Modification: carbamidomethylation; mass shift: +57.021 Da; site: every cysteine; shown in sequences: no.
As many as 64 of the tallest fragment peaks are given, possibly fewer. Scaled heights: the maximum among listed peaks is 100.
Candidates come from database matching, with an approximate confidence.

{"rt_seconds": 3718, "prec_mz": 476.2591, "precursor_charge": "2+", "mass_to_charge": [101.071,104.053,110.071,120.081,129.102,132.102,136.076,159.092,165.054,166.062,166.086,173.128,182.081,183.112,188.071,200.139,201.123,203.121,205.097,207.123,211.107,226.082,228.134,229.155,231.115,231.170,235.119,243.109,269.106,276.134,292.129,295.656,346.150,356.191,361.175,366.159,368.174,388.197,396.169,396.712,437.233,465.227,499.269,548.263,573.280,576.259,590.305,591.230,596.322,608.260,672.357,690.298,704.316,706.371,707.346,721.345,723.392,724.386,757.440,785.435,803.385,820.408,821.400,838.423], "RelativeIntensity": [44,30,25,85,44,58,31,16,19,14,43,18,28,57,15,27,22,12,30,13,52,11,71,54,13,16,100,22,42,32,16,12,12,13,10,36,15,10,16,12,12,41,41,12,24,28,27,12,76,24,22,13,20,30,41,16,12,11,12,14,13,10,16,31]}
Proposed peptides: {"LNQPHMVL": 0.99}
Mods: none; Elemental formula: C42H70N12O11S; Intensity explained: 42%; Backbone bonds with an ion: 7 of 7; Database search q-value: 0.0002; From protein: Fatty acid synthase (FASN, P49327); Taxon: Homo sapiens; Order taken from the database: none
Peak annotations:
ion	m/z
immonium Q	101.071
immonium M	104.053
immonium H	110.071
y1	132.102
a2	200.139
b2-NH3	211.107
b2	228.134
y2	231.170
b5++	295.656
b3	356.191
b6++	361.175
PHM internal	366.159
HMV internal	368.174
PHMV internal	465.227
y4	499.269
b5-NH3	573.280
b5	590.305
y5	596.322
b6-NH3	704.316
b6	721.345
y6	724.386
b7-NH3	803.385
b7	820.408
y7-NH3	821.400
y7	838.423

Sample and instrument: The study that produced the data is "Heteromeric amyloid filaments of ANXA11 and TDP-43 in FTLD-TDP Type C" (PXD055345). Origin (species): Homo sapiens. The sample: material: prefrontal cortex, sarkosyl-insoluble filament extract; clinical group: FTLD-TDP type C; extract: sarkosyl-insoluble, chymotrypsin digest; fraction: 2. The enzyme used for digestion was chymotrypsin. Mass spectrometer Q Exactive Plus, fragmentation HCD.